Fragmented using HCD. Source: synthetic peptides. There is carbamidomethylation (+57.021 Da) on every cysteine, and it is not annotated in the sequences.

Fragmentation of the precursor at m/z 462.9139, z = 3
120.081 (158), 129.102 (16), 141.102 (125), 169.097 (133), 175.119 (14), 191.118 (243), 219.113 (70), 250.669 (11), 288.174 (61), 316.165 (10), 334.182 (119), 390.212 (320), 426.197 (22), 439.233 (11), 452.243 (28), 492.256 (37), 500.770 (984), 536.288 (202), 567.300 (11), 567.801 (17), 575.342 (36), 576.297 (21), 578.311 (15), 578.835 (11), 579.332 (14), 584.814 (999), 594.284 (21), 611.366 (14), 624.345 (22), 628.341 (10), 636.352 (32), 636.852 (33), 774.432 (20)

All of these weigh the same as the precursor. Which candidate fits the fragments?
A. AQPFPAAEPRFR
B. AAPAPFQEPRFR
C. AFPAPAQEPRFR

Answer: C

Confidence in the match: 0.99
Peaks accounted for: [(584.81, "y10++"), (500.77, "y8++"), (390.21, "y10+++"), (191.12, "a2+"), (536.29, "y9++"), (120.08, "imm F"), (169.10, "int(PA)"), (141.10, "int(PA-CO)"), (219.11, "b2+"), (288.17, "y4++"), (492.26, "y8-NH3++"), (575.34, "y4+"), (452.24, "y7++"), (426.20, "int(PAQE)"), (576.30, "y10-NH3++"), (594.28, "int(PAPAQE)"), (175.12, "y1+"), (439.23, "y11+++"), (316.17, "b3+")]